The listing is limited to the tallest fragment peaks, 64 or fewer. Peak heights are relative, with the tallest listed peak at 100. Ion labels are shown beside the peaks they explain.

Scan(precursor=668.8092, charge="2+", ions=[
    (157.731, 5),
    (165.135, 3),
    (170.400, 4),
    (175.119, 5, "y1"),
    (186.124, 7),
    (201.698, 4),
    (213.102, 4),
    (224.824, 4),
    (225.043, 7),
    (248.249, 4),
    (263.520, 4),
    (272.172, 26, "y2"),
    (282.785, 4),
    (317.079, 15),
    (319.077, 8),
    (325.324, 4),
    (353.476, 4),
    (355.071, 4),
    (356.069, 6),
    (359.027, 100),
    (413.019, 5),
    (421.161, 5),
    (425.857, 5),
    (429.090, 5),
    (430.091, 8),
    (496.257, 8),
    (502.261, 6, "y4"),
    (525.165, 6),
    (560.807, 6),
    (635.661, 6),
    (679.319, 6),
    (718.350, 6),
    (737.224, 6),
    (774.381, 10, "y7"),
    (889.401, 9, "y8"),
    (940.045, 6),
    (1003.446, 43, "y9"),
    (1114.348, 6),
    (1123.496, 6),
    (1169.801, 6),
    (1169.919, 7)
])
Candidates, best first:
1. YGINDNGTTEPR 99%
PTMs: none | Molecular formula: C55H85N17O22 | Monoisotopic mass: 1335.6055 Da | Error: -1.2 ppm | From protein: DNA-directed RNA polymerase subunit (Polr3a, B2RXC6) | Species: Mus musculus | Measured neutral mass: 1335.604 Da | Order not fixed by the main ion series: Y1-I3, N6-T8, T9-E10

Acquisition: Sample from Mus musculus. The sample: material: RNA pull-down eluate from differentiated neuronal cell lysate; extract: desthiobiotinylated RNA affinity purification. Digested with trypsin. The instrument used was Q Exactive HF. Note that fragments of known charge are reported as if singly charged.